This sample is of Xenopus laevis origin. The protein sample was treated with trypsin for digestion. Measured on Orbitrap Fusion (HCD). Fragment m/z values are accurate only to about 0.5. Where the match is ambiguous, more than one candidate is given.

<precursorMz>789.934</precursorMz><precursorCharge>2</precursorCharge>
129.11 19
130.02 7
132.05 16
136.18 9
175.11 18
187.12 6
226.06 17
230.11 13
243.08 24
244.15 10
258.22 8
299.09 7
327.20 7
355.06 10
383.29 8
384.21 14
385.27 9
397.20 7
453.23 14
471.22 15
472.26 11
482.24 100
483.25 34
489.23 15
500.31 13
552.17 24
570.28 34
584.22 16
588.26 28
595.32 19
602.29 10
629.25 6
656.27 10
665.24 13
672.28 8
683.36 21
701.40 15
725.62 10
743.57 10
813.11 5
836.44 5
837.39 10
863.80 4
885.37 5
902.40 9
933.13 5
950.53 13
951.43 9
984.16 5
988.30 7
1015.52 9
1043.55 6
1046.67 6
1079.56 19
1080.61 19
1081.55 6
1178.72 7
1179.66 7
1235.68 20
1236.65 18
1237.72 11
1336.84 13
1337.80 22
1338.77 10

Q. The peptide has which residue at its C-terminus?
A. Arginine [R].

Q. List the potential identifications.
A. NQTGVENQILPPIR (0.99)

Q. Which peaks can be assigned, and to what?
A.
482.24 → y4
483.25 → y4 isotope
243.08 → b2
1235.68 → y11
1079.56 → y9
595.32 → y5
1236.65 → y11 isotope
175.11 → y1
226.06 → b2-NH3
384.21 → b4-NH3
950.53 → y8
1336.84 → y12
500.31 → b5
951.43 → y8 isotope
383.29 → b4-H2O
327.20 → b3-NH3
1178.72 → y10
629.25 → b6
836.44 → y7

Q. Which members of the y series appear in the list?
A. y1, y4, y5, y7, y8, y9, y10, y11 and y12.